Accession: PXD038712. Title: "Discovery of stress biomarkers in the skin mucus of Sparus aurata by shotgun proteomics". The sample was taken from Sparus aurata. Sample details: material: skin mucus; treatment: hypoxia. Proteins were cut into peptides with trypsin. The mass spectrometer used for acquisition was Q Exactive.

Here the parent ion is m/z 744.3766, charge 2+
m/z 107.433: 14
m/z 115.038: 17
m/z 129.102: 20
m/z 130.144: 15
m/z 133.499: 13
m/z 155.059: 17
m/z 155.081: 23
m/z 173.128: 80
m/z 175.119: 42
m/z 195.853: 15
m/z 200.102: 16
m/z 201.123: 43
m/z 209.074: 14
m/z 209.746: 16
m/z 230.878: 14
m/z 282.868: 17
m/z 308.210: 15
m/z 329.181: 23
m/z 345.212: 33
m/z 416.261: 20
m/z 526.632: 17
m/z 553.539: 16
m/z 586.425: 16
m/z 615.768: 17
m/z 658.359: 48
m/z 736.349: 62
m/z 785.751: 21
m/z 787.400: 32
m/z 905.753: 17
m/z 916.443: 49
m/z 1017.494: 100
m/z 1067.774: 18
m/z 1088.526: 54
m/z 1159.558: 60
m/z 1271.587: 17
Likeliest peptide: SIQAATEENQQLR (confidence 99%)
Monoisotopic mass: 1486.7376 Da
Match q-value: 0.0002
Protein match: Si:ch211-220f16.2 (A0A671XRT6)
Protein positions: 883-895
Organism: Sparus aurata
Residues whose order the peaks leave open: S1-I2, N9-Q10, Q11-L12
Annotation: [(173.128, "a2"), (175.119, "y1"), (200.102, "internal-QA"), (201.123, "b2"), (329.181, "b3"), (416.261, "y3"), (658.359, "y5"), (787.400, "y6"), (916.443, "y7"), (1017.494, "y8"), (1088.526, "y9"), (1159.558, "y10")]